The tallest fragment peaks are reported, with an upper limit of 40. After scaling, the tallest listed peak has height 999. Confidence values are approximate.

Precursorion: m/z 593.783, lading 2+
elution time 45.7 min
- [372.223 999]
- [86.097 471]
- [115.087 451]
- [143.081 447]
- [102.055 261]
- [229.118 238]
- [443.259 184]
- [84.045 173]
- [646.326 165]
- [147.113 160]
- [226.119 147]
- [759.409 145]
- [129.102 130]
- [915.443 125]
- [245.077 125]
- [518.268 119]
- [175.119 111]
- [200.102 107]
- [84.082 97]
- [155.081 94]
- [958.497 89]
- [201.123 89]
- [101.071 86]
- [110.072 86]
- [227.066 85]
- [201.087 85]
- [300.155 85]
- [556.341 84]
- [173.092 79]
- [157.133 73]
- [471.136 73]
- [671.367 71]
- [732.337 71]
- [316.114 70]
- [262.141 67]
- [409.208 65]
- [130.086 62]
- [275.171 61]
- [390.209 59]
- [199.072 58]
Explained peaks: 147.113 = y1+ +K, 275.171 = y3+ +GA, 372.223 = y4+ +P, 443.259 = y5+ +A, 556.341 = y6+ +L, 671.367 = y7+ +D, 915.443 = y9+ +DE, 143.081 = b2+ +AA, 129.102 = y1-H2O+, 130.086 = y1-NH3+, 201.123 = y2-NH3+, 115.087 = a2+, 155.081 = int. PG, 173.092 = int. AE-CO, 201.087 = int. AE, 226.119 = int. APG, 227.066 = int. ED-H2O, 245.077 = int. ED, 316.114 = int. AED, 84.045 = imm E-H2O, 84.082 = imm K-NH3, 86.097 = imm L/I, 102.055 = imm E
Possible identities:
1. AAEDEDLAPGAK [0.99]
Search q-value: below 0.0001
Observed mass: 1185.551 Da
Probable second peptide in the scan: IDAQLQQSQR [z=2] - 175.119 = y1+, 229.118 = b2+, 300.155 = b3+, 390.209 = y3+, 518.268 = y4+, 646.326 = y5+, 759.409 = y6+

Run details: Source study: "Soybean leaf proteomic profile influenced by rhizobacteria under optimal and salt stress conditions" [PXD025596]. Sample: Glycine max. Leaf protein extracted with a plant total protein kit after methanol/acetone washes, tryptic digestion, shotgun LC-MS/MS on Orbitrap, Mascot search against soybean RefSeq. Sample details: material: leaf; setting: growth chamber, vermiculite; time: 28 days after planting. Proteins were cut into peptides with trypsin. Instrument = Q Exactive HF.